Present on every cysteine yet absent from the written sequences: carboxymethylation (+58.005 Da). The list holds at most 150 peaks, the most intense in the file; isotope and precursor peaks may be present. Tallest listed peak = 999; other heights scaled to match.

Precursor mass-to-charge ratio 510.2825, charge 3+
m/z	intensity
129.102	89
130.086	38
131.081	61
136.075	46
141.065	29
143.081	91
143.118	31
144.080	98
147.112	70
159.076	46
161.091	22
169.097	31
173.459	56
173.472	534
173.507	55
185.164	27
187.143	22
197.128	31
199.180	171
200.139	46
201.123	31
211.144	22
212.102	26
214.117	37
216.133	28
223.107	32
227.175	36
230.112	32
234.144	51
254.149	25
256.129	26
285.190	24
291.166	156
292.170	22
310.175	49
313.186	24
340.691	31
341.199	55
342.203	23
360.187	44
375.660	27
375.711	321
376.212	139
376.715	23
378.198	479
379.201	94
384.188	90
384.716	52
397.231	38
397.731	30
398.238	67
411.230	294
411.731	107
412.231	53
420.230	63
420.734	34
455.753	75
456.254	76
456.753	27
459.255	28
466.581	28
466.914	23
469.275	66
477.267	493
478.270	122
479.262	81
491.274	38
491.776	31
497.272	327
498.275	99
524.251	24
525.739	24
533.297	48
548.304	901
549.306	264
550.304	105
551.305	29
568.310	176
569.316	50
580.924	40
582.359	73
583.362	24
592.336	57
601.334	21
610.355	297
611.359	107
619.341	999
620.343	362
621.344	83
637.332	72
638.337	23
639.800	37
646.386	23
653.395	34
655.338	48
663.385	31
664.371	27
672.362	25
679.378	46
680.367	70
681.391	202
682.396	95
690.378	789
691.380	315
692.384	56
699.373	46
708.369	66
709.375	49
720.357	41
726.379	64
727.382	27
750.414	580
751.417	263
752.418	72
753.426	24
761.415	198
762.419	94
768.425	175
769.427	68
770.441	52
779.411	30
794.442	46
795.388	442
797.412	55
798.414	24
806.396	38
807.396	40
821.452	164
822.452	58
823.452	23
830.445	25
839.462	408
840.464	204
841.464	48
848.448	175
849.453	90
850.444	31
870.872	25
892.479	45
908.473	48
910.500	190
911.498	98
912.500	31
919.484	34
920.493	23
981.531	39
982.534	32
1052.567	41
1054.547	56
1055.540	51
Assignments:
mz,ion
147.11,y1 +K
234.14,y2 +S
291.17,y3 +G
378.20,y4 +S
477.27,y5 +V
548.30,y6 +A
619.34,y7 +A
310.18,y7++
690.38,y8 +A
761.42,y9 +A
848.45,y10 +S
919.48,y11 +A
211.14,b2 +IP
497.27,b6
610.36,b7 +L
681.39,b8 +A
768.43,b9 +S
839.46,b10 +A
910.50,b11 +A
981.53,b12 +A
1052.57,b13 +A
129.10,y1-H2O
130.09,y1-NH3
216.13,y2-H2O
360.19,y4-H2O
459.26,y5-H2O
601.33,y7-H2O
672.36,y8-H2O
699.37,y17-H2O++
479.26,b6-H2O
663.39,b8-H2O
750.41,b9-H2O
821.45,b10-H2O
469.28,a6
582.36,a7
653.40,a8
131.08,GT-CO internal
141.07,GT-H2O internal
143.08,AA internal
159.08,GT internal
212.10,TGA-H2O internal
214.12,AAA internal
230.11,TGA internal
256.13,PGT internal
313.19,GALA internal
384.19,PGTGA internal
292.17,y3 isotope
379.20,y4 isotope
478.27,y5 isotope
498.28,b6 isotope
549.31,y6 isotope
550.30,y6 2nd isotope
551.31,y6 3rd isotope
583.36,a7 isotope
611.36,b7 isotope
620.34,y7 isotope
621.34,y7 2nd isotope
682.40,b8 isotope
691.38,y8 isotope
692.38,y8 2nd isotope
751.42,b9-H2O isotope
752.42,b9-H2O 2nd isotope
753.43,b9-H2O 3rd isotope
762.42,y9 isotope
769.43,b9 isotope
822.45,b10-H2O isotope
823.45,b10-H2O 2nd isotope
840.46,b10 isotope
841.46,b10 2nd isotope
849.45,y10 isotope
911.50,b11 isotope
912.50,b11 2nd isotope
920.49,y11 isotope
982.53,b12 isotope
Ranking:
1) IPGTGALASAAAAVSGSK (0.98)
Modifications: none; Mass error: -0.0 ppm; Bond coverage: 13 of 17; Measured neutral mass: 1527.826 Da; Residues the ladder does not order: I1-P2, G3-A6

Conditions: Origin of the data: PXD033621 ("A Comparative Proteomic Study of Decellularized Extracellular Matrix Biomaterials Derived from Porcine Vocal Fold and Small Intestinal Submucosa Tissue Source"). Organism: Sus scrofa. Recorded for this sample: material: vocal fold; treatment: native (not decellularized). For digestion, trypsin was used. The mass spectrometer was Orbitrap Fusion.